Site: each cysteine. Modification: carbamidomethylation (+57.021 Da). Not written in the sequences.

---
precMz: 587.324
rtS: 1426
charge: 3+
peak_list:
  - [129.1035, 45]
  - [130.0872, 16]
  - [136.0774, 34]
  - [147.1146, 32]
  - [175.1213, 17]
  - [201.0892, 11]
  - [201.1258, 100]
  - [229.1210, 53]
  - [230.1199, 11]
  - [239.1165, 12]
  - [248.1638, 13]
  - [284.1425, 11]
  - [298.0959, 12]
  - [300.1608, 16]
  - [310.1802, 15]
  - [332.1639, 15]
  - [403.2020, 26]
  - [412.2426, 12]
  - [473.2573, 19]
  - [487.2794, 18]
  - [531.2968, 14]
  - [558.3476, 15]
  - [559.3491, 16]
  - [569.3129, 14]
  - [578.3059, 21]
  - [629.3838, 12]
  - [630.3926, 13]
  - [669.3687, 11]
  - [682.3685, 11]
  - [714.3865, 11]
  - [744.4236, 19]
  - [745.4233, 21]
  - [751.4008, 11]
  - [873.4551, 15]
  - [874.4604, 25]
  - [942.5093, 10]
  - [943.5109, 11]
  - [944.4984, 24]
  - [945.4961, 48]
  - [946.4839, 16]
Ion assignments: 129.1035 (y(1)-H2O), 130.0872 (y(1)-NH3), 147.1146 (y(1)), 248.1638 (y(2)), 473.2573 (y(4)-NH3), 669.3687 (y(13)++), 714.3865 (y(6))
Candidate sequences:
  IAHTPGVAADLSHIETK (70%)

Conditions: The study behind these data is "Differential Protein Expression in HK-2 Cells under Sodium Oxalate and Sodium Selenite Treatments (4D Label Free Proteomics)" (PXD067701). The sample is from Homo sapiens. Sample conditions: strain: HK-2; material: cells. The peptides result from digestion with trypsin. The spectra come from Q Exactive, and fragmentation was by HCD.